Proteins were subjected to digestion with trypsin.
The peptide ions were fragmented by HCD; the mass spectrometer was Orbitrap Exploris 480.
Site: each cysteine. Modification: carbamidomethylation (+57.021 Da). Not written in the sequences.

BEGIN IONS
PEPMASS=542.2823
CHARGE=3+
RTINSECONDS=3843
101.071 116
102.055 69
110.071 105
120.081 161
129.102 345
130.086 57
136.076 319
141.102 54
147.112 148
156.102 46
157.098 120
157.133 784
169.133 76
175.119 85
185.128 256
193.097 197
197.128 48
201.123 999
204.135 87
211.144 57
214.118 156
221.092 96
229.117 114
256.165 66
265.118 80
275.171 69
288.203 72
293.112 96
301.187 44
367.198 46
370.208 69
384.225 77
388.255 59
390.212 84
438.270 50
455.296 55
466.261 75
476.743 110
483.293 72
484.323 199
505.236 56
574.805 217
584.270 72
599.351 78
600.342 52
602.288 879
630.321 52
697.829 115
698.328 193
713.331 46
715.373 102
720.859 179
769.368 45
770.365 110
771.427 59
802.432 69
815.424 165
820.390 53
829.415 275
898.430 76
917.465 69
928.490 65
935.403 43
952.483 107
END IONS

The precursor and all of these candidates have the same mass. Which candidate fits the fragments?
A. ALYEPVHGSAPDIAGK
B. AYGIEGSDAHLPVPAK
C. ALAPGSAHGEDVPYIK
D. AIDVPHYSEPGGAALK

The answer is A. Counting the matched b and y ions gives 10 for A, 2 for B, 4 for C and 3 for D.

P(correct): 99%
What each peak is: 102.055 [immonium E]; 110.071 [immonium H]; 129.102 [y1-H2O]; 130.086 [y1-NH3]; 136.076 [immonium Y]; 147.112 [y1]; 157.133 [a2]; 185.128 [b2]; 204.135 [y2]; 275.171 [y3]; 388.255 [y4]; 476.743 [y10++]; 574.805 [y12++]; 630.321 [y13-H2O++]; 720.859 [y14++]; 815.424 [y9]; 952.483 [y10]